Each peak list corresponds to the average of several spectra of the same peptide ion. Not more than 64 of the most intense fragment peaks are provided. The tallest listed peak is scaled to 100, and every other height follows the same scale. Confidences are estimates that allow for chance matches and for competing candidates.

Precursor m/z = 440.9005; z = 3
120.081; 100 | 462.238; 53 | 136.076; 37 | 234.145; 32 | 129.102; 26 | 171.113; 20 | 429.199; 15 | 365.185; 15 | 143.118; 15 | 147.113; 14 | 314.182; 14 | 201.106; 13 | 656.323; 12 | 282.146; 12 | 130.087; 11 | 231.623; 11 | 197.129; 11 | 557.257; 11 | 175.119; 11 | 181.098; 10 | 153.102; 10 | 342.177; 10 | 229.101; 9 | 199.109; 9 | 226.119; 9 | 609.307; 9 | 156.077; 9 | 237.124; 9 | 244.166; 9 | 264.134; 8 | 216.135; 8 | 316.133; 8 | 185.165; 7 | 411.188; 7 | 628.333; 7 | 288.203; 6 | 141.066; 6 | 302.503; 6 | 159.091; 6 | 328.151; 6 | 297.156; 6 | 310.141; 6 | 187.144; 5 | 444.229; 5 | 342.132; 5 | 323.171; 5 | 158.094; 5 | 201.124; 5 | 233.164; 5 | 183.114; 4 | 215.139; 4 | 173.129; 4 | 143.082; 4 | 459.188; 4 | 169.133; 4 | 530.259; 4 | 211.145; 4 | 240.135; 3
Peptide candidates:
* VAPTTELFPMSK - very high, 99%
Modified residues: none; Matched intensity: 58%; Cleavages seen: 6 of 11; From protein: Aldehyde reductase Ahr (ahr, P27250); Order taken from the database: V1-A2, P3-L7
Peak annotations:
120.08: F immonium
129.10: y1-H2O
130.09: y1-NH3
143.12: a2
147.11: y1
153.10: b2-H2O
171.11: b2
181.10: internal-PT-H2O
199.11: internal-PT
201.11: internal-PM-CO
216.14: y2-H2O
229.10: internal-PM
231.62: y4++
234.15: y2
316.13: internal-PMS
365.19: y3
429.20: internal-PTTE
444.23: y4-H2O
462.24: y4
609.31: y5

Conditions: Sample species: Escherichia coli. Tandem mass spectra were obtained by HCD.